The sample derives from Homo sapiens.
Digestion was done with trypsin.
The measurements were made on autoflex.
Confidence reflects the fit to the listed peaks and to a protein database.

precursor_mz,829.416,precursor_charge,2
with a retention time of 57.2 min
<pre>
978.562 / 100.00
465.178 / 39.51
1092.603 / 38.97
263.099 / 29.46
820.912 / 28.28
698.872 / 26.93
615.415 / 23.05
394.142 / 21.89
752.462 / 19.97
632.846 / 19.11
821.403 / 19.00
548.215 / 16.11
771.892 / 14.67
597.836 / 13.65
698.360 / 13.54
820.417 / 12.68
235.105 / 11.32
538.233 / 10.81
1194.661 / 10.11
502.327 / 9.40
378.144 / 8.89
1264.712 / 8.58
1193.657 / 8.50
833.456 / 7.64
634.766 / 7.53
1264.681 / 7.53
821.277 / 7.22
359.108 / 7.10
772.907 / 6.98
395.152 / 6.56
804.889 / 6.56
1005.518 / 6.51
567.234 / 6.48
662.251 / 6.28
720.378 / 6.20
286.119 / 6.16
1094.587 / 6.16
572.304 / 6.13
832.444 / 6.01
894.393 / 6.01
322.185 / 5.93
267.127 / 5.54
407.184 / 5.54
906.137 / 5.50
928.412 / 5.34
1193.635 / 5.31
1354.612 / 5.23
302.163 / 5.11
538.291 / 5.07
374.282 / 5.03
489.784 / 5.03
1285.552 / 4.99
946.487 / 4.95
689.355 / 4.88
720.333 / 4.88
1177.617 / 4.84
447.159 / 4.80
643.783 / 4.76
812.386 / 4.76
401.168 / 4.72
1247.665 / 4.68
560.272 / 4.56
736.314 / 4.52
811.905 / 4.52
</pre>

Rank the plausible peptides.
DFMATNPEHLEILK, firm

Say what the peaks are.
* 235.105 = a2+
* 263.099 = b2+
* 394.142 = b3+
* 465.178 = b4+
* 489.784 = y8++
* 502.327 = y4+
* 538.291 = y9-NH3++
* 548.215 = b5-H2O+
* 615.415 = y5+
* 632.846 = y11++
* 634.766 = b11-NH3++
* 662.251 = b6-H2O+
* 689.355 = y12-H2O++
* 698.360 = y12++
* 752.462 = y6+
* 771.892 = y13++
* 820.417 = p-H2O++
* 820.912 = p-NH3++
* 978.562 = y8+
* 1092.603 = y9+
* 1193.657 = y10+
* 1194.661 = y10+ iso1
* 1247.665 = y11-NH3+
* 1264.681 = y11+
* 1285.552 = b11+

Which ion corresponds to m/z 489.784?
m/z 489.784 is identified as y8++, representing the last 8 residues (PEHLEILK), charge 2+.